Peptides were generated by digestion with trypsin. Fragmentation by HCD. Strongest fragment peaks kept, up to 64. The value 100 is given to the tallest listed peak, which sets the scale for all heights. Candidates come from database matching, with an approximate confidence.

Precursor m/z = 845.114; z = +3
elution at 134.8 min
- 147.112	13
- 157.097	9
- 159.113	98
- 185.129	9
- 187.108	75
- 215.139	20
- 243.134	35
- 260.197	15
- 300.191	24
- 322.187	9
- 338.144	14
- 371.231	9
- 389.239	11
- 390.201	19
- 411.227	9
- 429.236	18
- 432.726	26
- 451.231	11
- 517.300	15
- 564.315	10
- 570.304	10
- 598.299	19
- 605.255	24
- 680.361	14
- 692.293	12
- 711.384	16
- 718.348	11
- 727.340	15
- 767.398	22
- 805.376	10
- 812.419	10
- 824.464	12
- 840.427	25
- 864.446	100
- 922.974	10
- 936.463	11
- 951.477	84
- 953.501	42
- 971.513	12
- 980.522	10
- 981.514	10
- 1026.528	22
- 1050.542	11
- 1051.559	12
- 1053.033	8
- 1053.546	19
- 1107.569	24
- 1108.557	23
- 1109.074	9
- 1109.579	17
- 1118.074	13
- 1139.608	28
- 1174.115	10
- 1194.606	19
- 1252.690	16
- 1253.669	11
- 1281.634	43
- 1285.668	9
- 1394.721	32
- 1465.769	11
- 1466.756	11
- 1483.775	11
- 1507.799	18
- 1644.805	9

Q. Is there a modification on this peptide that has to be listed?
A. Negative.

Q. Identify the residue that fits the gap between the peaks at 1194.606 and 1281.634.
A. Gap of 87.028 observed, consistent with residue mass 87.032 for serine (S).

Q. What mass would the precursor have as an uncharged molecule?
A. Multiplying (m/z − 1.00728) by 3 gives a neutral mass of 2532.320 Da.

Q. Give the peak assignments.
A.
147.112 → y1
260.197 → y2
389.239 → y3
517.300 → y4
680.361 → y5
767.398 → y6
864.446 → y7
432.726 → y7^2
951.477 → y8
1050.542 → y9
1107.569 → y10
1194.606 → y11
1281.634 → y12
1394.721 → y13
1507.799 → y14
922.974 → y17^2
1174.115 → y21^2
187.108 → b2
300.191 → b3
429.236 → b4
1026.528 → b9
1139.608 → b10
570.304 → b10^2
1252.690 → b11
1483.775 → b14
371.231 → y3-H2O
1108.557 → y20-H2O^2
411.227 → b4-H2O
1465.769 → b14-H2O
159.113 → a2
157.097 → GV internal
215.139 → LE-CO internal
243.134 → LE internal
322.187 → AHI internal
338.144 → EAH internal
390.201 → LEF internal
451.231 → IEAH internal
605.255 → PSYQE internal

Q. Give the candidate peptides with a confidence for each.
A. SVLEFIEAHILSSGVSPSYQEIK - very high

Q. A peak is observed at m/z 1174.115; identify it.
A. m/z 1174.115 is labelled y21^2, which refers to the last 21 residues (LEFIEAHILSSGVSPSYQEIK), charge 2+.

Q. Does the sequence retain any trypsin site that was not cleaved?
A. No missed sites.

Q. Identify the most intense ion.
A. The signal at m/z 864.446 corresponds to y7, namely the last 7 residues (PSYQEIK), charge 1+.